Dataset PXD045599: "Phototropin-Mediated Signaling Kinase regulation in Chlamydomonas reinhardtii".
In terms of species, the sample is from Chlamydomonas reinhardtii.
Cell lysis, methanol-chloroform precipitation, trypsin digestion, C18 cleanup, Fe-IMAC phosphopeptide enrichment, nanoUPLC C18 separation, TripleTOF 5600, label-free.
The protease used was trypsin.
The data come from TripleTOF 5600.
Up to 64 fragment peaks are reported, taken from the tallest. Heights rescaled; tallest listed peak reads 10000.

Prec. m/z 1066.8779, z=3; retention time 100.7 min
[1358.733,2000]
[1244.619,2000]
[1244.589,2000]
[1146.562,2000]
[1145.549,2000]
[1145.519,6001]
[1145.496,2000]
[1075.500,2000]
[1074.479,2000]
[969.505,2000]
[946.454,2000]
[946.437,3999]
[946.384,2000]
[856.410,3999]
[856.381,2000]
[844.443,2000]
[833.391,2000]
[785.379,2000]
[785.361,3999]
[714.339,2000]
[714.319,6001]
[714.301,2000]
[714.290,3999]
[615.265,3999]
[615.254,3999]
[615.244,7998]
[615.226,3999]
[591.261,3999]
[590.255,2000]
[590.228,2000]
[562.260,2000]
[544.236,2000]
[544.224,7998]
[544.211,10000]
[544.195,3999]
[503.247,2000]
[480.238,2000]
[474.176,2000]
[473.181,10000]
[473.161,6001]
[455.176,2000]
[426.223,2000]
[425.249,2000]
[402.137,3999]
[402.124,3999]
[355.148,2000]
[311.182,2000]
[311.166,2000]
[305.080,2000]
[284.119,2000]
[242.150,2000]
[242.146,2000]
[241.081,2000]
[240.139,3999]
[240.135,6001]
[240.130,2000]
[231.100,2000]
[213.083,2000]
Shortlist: {"(ac)-M(ox)DPAAAVAAIAANPAAFTELVAQLQDADNDR": 0.90}
Precursor mass error: +25.6 ppm; Matched intensity: 38%; Cleavages seen: 13 of 30; From protein: TOG domain-containing protein (CHLRE_14g633750v5, A0A2K3CZ10); Taxon: Chlamydomonas reinhardtii; Measured neutral mass: 3197.612 Da; Order not shown by the fragments: M1-D2, I10-L20, L24-D26, A27-R31
Peaks accounted for: b5 (544.211) | b6 (615.244) | internal PAA (240.135) | b4 (473.161) | b7 (714.319) | y10 (1145.519) | b3 (402.137) | b8 (785.361) | y8 (946.437) | b2-CH4SO (241.081) | internal AAV (242.150) | b2 (305.080) | y5 (590.255) | y14-H2O^2 (785.379) | b9 (856.381) | y9 (1074.479) | y11 (1244.589)